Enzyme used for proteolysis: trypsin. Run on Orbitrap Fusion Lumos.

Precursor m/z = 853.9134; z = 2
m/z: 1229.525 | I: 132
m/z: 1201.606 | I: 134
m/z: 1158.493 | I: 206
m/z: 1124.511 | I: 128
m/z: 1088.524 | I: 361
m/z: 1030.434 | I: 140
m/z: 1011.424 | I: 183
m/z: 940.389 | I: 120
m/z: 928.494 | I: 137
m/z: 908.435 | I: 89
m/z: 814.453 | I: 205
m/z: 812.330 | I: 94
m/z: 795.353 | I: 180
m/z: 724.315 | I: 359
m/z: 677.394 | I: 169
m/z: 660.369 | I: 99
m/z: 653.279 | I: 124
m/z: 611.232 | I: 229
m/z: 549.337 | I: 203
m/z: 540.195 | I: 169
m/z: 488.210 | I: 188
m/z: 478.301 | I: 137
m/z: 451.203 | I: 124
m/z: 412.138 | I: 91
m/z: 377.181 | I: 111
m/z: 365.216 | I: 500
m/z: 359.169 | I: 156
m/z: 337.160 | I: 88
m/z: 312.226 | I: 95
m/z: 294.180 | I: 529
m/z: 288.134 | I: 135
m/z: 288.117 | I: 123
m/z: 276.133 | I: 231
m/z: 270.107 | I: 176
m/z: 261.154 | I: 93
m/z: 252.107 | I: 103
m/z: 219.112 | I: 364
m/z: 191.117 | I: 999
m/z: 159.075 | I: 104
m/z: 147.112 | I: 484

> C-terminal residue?
Lysine, written K.

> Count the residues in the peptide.
Residues: 15.

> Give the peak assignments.
y1 = 147.112 | y2 = 294.180 | y3 = 365.216 | y4 = 478.301 | y5 = 549.337 | y6 = 677.394 | y7 = 814.453 | y8 = 928.494 | y9 = 1088.524 | y10 = 1201.606 | b2 = 219.112 | b3 = 276.133 | b4 = 377.181 | b9 = 1030.434 | b10 = 1158.493 | b11 = 1229.525 | y6-NH3 = 660.369 | b4-H2O = 359.169 | b5-H2O = 488.210 | a2 = 191.117 | GT internal = 159.075 | NH internal = 252.107 | GTE-H2O internal = 270.107 | GTE internal = 288.117 | HQA internal = 337.160 | C[+57.0215]NH internal = 412.138 | NHQA internal = 451.203 | C[+57.0215]NHQ internal = 540.195

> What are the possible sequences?
AFGTEIC[+57.0215]NHQAIAFK (99%)

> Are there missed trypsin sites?
No, none.

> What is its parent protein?
Cyclohex-1-ene-1-carbonyl-CoA dehydrogenase (Fjoh_0455, A5FMS2), residues 270 to 284.

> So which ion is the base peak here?
The ion observed at m/z 191.117 is a2. It represents the first 2 residues (AF), charge 1+, minus CO.

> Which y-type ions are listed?
y1, y2, y3, y4, y5, y6, y7, y8, y9 and y10.